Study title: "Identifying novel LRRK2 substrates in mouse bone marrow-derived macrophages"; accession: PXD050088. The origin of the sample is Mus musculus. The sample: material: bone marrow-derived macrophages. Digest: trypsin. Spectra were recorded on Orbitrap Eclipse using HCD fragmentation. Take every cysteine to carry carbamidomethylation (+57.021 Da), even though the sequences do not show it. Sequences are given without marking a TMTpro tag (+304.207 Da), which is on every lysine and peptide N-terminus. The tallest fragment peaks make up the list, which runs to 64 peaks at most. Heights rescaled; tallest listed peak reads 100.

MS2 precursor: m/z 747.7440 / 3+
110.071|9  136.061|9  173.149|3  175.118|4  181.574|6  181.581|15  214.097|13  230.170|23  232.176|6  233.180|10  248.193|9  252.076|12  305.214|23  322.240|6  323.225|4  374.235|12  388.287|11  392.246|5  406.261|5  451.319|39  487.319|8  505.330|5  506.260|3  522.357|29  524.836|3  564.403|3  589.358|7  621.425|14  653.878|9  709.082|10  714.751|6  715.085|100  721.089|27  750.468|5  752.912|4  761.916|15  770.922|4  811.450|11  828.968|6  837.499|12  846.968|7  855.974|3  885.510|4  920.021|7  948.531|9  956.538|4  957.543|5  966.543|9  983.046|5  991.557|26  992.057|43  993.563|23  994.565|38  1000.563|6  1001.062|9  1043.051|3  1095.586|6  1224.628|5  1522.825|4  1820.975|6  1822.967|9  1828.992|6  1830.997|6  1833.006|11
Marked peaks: 305.214 is intact tag, 451.319 is y1, 487.319 is b2-H3PO4, 505.330 is y2-NH3, 522.357 is y2, 524.836 is b4-H3PO4(2+), 589.358 is b5-H3PO4(2+), 621.425 is y3, 653.878 is b6-H3PO4(2+), 715.085 is precursor-H3PO4(3+), 750.468 is y4, 761.916 is b8-H3PO4(2+), 811.450 is b9-H3PO4(2+), 828.968 is y9(2+), 837.499 is y5, 846.968 is b10-H3PO4(2+), 885.510 is y10(2+), 948.531 is y6-H2O, 966.543 is y6, 1000.563 is b3-NH3, 1095.586 is y7, 1224.628 is y8, 1522.825 is b8-H3PO4
Ranked matches: {"S[Phospho]IKEEESEVAK": "99%"}
Calculated mass: 2240.2123 Da; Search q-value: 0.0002; From protein: Transcriptional-regulating factor 1 (Trerf1, Q8BXJ2); Location: 980-990; Measured neutral mass: 2240.210 Da; Residues whose order the peaks leave open: none